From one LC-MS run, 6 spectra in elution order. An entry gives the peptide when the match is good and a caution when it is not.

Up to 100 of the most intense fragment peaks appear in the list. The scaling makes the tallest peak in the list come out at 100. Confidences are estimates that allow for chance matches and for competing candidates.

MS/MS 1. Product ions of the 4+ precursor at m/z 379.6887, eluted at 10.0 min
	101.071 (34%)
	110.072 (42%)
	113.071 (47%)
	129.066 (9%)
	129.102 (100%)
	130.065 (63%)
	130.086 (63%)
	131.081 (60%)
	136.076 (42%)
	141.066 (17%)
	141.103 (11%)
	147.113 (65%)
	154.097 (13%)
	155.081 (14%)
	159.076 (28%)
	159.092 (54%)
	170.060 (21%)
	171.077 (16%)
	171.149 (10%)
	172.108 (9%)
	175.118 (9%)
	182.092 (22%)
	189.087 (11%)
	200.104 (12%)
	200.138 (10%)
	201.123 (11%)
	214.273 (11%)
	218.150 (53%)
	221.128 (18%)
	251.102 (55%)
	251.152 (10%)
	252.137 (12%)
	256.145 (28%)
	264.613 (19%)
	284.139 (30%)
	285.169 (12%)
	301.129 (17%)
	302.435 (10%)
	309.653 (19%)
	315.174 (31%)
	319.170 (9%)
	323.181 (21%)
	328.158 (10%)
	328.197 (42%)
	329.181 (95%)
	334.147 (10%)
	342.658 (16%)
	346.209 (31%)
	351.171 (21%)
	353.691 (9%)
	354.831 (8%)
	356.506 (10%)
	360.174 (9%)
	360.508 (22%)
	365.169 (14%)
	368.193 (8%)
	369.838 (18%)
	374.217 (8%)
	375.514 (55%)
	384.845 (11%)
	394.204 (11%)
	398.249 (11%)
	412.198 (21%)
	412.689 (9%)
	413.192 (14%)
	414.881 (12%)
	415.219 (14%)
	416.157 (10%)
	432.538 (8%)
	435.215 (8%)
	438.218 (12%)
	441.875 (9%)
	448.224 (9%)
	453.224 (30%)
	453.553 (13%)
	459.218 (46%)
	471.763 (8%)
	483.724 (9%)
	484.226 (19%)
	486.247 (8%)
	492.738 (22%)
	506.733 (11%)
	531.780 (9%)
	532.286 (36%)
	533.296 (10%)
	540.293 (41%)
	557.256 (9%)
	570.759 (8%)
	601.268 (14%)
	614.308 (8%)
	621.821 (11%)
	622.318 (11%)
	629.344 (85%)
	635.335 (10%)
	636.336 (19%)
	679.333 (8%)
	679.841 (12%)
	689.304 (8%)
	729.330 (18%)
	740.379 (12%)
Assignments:
m/z 101.071: imm Q
m/z 110.072: imm H
m/z 129.102: y1-H2O
m/z 130.086: y1-NH3
m/z 131.081: a2
m/z 136.076: imm Y
m/z 141.066: b2-H2O
m/z 147.113: y1
m/z 159.076: b2
m/z 159.092: imm W
m/z 172.108: internal-QA-CO
m/z 200.104: internal-QA
m/z 200.138: y2-H2O
m/z 201.123: y2-NH3
m/z 218.150: y2
m/z 256.145: internal-PW-CO
m/z 284.139: internal-PW
m/z 301.129: internal-YH
m/z 315.174: y5²⁺
m/z 323.181: internal-HK[Carbamidomethyl]
m/z 328.197: y3-H2O
m/z 329.181: y3-NH3
m/z 346.209: y3
m/z 412.198: internal-QPW
m/z 414.881: y9³⁺
m/z 415.219: y9³⁺ iso1
m/z 416.157: internal-DYH
m/z 453.224: y10³⁺
m/z 471.763: y7²⁺
m/z 483.724: b8-H2O²⁺
m/z 484.226: b8-NH3²⁺
m/z 486.247: internal-YHK[Carbamidomethyl]
m/z 492.738: b8²⁺
m/z 531.780: y8-NH3²⁺
m/z 532.286: y4
m/z 540.293: y8²⁺
m/z 601.268: internal-DYHK[Carbamidomethyl]
m/z 614.308: internal-YHK[Carbamidomethyl]Q
m/z 621.821: y9²⁺
m/z 622.318: y9²⁺ iso1
m/z 629.344: y5
m/z 679.333: y10²⁺
m/z 679.841: y10²⁺ iso1
m/z 740.379: y6-NH3
Peptide: GTDYHK[Carbamidomethyl]QPWQAK
Confidence in the match: 60%
Lower-ranked matches: GTDYH[Carbamidomethyl]KQPWQAK (15%)

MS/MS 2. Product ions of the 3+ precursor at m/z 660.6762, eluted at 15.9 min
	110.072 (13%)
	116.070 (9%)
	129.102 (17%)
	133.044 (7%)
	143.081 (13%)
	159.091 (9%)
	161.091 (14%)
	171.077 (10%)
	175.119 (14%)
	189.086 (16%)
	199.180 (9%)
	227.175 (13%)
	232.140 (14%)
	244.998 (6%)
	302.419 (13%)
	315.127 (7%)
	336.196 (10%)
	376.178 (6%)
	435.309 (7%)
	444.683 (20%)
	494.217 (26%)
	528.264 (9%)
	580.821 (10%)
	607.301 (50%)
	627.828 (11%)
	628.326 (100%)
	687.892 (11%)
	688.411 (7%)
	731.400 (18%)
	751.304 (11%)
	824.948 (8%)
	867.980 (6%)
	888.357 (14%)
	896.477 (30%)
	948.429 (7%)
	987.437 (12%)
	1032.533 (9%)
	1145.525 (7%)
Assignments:
m/z 159.091: imm W
m/z 161.091: a2
m/z 171.077: b2-H2O
m/z 175.119: y1
m/z 189.086: b2
m/z 315.127: b4-H2O
m/z 336.196: y5-NH3²⁺
m/z 580.821: y9²⁺
m/z 687.892: y11²⁺
m/z 688.411: y5
m/z 731.400: y12²⁺
m/z 896.477: y15²⁺
m/z 1032.533: y8
Peptide: STGSWSTLKTQDQK[Carbamidomethyl]TVR
Confidence in the match: 35%

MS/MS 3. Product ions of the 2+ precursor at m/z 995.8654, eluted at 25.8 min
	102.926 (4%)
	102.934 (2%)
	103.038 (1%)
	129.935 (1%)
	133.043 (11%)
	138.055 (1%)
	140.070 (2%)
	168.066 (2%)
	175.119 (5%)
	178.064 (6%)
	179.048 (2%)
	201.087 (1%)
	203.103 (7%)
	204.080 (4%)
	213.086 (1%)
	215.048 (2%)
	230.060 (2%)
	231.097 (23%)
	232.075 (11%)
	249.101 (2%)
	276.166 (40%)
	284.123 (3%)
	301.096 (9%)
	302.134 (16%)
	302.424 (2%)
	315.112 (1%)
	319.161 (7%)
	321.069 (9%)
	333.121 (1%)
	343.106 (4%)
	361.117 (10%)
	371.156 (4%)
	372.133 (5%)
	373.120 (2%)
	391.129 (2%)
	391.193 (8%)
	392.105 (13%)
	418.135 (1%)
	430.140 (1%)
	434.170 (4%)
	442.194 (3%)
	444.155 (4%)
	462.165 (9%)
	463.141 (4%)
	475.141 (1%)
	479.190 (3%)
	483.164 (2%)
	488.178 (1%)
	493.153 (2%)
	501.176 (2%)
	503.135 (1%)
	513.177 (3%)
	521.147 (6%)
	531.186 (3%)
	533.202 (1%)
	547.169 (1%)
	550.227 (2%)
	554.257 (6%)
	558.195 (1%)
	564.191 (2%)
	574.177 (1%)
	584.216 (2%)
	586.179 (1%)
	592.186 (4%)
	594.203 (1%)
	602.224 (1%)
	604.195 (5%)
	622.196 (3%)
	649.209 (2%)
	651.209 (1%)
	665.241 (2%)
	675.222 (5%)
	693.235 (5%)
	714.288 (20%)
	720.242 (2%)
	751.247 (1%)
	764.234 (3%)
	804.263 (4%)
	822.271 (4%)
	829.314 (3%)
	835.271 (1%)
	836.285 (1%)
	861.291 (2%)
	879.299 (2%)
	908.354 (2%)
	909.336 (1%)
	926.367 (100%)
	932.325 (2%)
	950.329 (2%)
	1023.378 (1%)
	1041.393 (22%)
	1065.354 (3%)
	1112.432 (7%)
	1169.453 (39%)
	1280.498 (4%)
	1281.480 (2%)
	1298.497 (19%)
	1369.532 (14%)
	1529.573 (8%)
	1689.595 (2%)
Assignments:
m/z 133.043: imm C(cam)
m/z 175.119: y1
m/z 201.087: internal-EA
m/z 203.103: a2
m/z 204.080: internal-AC[Carbamidomethyl]-CO
m/z 213.086: b2-H2O
m/z 231.097: b2
m/z 232.075: internal-AC[Carbamidomethyl]
m/z 276.166: y2
m/z 284.123: b3-H2O
m/z 302.134: b3
m/z 321.069: internal-C[Carbamidomethyl]C[Carbamidomethyl]
m/z 343.106: internal-EAC[Carbamidomethyl]-H2O
m/z 361.117: internal-EAC[Carbamidomethyl]
m/z 373.120: internal-PDC[Carbamidomethyl]
m/z 391.193: y3
m/z 392.105: internal-AC[Carbamidomethyl]C[Carbamidomethyl]
m/z 434.170: a4
m/z 444.155: b4-H2O
m/z 462.165: b4
m/z 463.141: internal-AC[Carbamidomethyl]C[Carbamidomethyl]A
m/z 521.147: internal-EAC[Carbamidomethyl]C[Carbamidomethyl]
m/z 554.257: y4
m/z 594.203: a5
m/z 622.196: b5
m/z 651.209: internal-PDC[Carbamidomethyl]YD
m/z 665.241: a6
m/z 675.222: b6-H2O
m/z 693.235: b6
m/z 714.288: y5
m/z 804.263: b7-H2O
m/z 822.271: b7
m/z 829.314: y6
m/z 861.291: b8-H2O
m/z 879.299: b8
m/z 908.354: y7-H2O
m/z 909.336: y7-NH3
m/z 926.367: y7
m/z 932.325: b9-H2O
m/z 950.329: b9
m/z 1023.378: y8-H2O
m/z 1041.393: y8
m/z 1065.354: b10
m/z 1112.432: y9
m/z 1169.453: y10
m/z 1281.480: y11-NH3
m/z 1298.497: y11
m/z 1369.532: y12
m/z 1529.573: y13
m/z 1689.595: y14
Peptide: TEAC[Carbamidomethyl]C[Carbamidomethyl]AEGADPDC[Carbamidomethyl]YDTR
Confidence in the match: 99%
PTMs: carbamidomethylation on C4, carbamidomethylation on C5 and carbamidomethylation on C13; Protein's organism: Homo sapiens; Cleavage: one end was not made by the enzyme

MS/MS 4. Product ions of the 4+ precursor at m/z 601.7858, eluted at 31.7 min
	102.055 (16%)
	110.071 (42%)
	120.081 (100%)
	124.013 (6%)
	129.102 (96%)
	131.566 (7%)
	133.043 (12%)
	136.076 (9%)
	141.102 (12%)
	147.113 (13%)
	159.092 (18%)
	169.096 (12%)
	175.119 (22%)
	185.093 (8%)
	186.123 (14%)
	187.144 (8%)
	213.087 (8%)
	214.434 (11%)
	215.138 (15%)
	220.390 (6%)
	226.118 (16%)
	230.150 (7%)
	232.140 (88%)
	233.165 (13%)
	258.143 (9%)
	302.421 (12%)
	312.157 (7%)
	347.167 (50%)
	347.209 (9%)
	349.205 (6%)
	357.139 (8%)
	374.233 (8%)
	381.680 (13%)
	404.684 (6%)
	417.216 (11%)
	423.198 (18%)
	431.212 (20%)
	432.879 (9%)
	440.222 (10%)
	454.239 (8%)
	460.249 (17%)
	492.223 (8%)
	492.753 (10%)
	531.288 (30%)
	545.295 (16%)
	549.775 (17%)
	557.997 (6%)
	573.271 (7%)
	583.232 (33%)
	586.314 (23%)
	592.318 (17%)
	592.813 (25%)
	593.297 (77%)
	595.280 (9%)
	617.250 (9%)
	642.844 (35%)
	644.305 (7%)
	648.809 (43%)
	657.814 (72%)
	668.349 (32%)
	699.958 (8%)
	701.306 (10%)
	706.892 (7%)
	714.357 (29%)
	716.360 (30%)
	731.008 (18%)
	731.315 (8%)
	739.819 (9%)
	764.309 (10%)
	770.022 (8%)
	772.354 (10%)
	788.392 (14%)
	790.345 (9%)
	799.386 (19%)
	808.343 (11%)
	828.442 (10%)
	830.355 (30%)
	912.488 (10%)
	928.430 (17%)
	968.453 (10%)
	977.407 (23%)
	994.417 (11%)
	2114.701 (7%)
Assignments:
m/z 102.055: imm E
m/z 110.071: imm H
m/z 120.081: imm F
m/z 175.119: y1
m/z 186.123: a2
m/z 232.140: y2
m/z 492.753: y8²⁺
m/z 549.775: y9²⁺
m/z 593.297: y10²⁺
m/z 648.809: y11-H2O²⁺
m/z 657.814: y11²⁺
m/z 701.306: b6
m/z 714.357: y12²⁺
m/z 731.008: y18³⁺
m/z 830.355: b7
m/z 977.407: b8
Peptide: VNKDDEEFIESNK[Carboxymethyl]MHAINGR
Confidence in the match: 65%

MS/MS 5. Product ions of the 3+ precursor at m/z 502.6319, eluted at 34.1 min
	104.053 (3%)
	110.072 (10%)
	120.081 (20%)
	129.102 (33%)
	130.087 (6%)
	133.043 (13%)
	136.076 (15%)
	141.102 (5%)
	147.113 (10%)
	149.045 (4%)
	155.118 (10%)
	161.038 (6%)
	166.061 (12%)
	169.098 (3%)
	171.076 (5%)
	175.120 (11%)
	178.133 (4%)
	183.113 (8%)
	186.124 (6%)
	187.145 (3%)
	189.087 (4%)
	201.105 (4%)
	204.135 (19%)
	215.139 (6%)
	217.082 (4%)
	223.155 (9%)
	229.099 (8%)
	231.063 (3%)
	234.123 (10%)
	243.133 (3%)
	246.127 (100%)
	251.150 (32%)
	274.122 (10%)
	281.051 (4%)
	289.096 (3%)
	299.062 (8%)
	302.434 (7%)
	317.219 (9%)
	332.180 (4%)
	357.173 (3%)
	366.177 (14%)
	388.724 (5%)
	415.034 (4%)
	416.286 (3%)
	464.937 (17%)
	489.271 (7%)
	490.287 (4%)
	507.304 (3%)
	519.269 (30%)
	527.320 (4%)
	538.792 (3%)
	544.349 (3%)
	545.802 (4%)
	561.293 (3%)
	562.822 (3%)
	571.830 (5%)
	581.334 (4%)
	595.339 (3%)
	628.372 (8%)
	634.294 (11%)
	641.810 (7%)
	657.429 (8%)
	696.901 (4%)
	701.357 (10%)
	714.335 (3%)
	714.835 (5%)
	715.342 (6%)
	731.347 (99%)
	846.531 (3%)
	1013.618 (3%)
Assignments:
m/z 110.072: imm H
m/z 129.102: y1-H2O
m/z 130.087: y1-NH3
m/z 147.113: y1
m/z 186.124: y2-H2O
m/z 204.135: y2
m/z 223.155: a2
m/z 251.150: b2
m/z 317.219: y3
m/z 416.286: y4
m/z 464.937: y12³⁺
m/z 507.304: y9²⁺
m/z 527.320: y5-NH3
m/z 544.349: y5
m/z 545.802: b9²⁺
m/z 562.822: y10-H2O²⁺
m/z 571.830: y10²⁺
m/z 595.339: b10²⁺
m/z 628.372: y11²⁺
m/z 657.429: y6
m/z 696.901: y12²⁺
m/z 1013.618: y9
Peptide: LHLEGNK[Carbamidomethyl]LQVLGK
Confidence in the match: 70%

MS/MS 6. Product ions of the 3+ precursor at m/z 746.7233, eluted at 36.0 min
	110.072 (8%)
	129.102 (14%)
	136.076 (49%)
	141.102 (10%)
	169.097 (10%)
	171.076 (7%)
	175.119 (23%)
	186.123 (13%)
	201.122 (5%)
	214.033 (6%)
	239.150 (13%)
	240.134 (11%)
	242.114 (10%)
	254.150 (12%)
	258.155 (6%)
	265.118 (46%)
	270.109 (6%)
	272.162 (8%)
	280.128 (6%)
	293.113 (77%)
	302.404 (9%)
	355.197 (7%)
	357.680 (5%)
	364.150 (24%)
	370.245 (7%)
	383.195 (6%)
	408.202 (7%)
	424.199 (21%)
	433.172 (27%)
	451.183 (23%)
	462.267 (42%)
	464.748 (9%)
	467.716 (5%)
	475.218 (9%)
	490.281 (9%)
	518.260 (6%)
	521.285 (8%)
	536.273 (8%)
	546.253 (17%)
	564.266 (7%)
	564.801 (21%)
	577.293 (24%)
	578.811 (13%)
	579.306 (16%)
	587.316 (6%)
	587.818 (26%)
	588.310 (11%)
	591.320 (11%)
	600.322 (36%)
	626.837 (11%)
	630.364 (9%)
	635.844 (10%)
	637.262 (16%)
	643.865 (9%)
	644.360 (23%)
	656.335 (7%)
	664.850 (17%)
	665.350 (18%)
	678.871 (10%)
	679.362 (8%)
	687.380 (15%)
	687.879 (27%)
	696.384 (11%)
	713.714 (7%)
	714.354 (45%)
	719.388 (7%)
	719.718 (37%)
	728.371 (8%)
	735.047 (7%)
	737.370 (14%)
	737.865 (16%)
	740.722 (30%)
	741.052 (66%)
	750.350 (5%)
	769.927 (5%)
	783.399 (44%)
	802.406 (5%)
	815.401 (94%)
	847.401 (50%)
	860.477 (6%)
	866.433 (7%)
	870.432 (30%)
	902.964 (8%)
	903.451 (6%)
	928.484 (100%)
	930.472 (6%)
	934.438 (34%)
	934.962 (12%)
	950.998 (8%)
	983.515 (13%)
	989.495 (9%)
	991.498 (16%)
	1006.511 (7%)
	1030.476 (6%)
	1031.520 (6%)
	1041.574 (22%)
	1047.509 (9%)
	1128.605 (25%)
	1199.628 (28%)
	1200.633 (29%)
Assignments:
m/z 110.072: imm H
m/z 175.119: y1
m/z 239.150: b2-H2O
m/z 240.134: b2-NH3
m/z 258.155: y2-CH4SO
m/z 355.197: internal-SPLG
m/z 370.245: b3
m/z 424.199: y7²⁺
m/z 467.716: y8²⁺
m/z 490.281: b4-NH3
m/z 587.316: b9-H2O²⁺
m/z 587.818: b9-NH3²⁺
m/z 637.262: y5
m/z 643.865: b10-H2O²⁺
m/z 644.360: b10-NH3²⁺
m/z 687.380: b11-H2O²⁺
m/z 687.879: b11-NH3²⁺
m/z 696.384: b11²⁺
m/z 740.722: prec-H2O³⁺
m/z 741.052: prec-NH3³⁺
m/z 750.350: y6
m/z 783.399: y7-CH4SO
m/z 847.401: y7
m/z 860.477: b7-NH3
m/z 866.433: y14²⁺
m/z 870.432: y8-CH4SO
m/z 902.964: y15-CH4SO²⁺
m/z 934.438: y8
m/z 934.962: y15²⁺
m/z 983.515: y9-CH4SO
m/z 989.495: b8-NH3
m/z 991.498: y16²⁺
m/z 1030.476: y9-NH3
m/z 1047.509: y9
Peptide: QKLHELQEK[Carbamidomethyl]LSPLGEEM[Oxidation]R
Confidence in the match: 55%
Lower-ranked matches: QKLHELQE[Carbamidomethyl]KLSPLGEEM[Oxidation]R (10%); QKLHE[Carbamidomethyl]LQEKLSPLGEEM[Oxidation]R (5%)

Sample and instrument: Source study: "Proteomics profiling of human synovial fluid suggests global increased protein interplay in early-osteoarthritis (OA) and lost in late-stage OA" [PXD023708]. Taxon: Homo sapiens. Recorded for this sample: material: synovial fluid; clinical group: knee osteoarthritis. Protease: trypsin. For these measurements the instrument was Q Exactive HF-X and fragmentation was done by HCD.